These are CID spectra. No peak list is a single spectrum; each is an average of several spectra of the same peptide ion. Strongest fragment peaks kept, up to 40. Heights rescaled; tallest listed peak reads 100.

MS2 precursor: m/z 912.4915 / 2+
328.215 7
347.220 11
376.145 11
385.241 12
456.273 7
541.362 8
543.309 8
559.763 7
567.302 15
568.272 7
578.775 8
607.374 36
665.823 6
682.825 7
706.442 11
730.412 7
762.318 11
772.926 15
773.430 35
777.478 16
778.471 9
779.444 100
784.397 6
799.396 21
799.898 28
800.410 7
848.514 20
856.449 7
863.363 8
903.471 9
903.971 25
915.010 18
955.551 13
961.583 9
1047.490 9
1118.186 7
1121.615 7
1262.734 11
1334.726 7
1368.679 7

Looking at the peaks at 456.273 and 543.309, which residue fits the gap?
With a residue mass of 87.032, serine (S) matches the gap of 87.036.

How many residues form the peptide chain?
17 residues in total.

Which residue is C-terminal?
Lysine [K].

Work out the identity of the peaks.
607.37 -> y5, 799.90 -> y15++ 13C, 903.97 -> parent-NH3++, 799.40 -> y15++, 848.51 -> y8, 777.48 -> y7, 385.24 -> b4, 347.22 -> y3, 706.44 -> y6, 961.58 -> y9, 903.47 -> parent-H2O++, 778.47 -> y7 13C, 1047.49 -> b10, 543.31 -> b6, 863.36 -> b8, 1121.62 -> y10, 328.22 -> b3, 1368.68 -> y12, 800.41 -> y15++ 13C2, 456.27 -> b5

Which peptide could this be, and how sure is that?
  ILTGASC[+57.0215]C[+57.0215]LAAVFLSIK, probability 0.99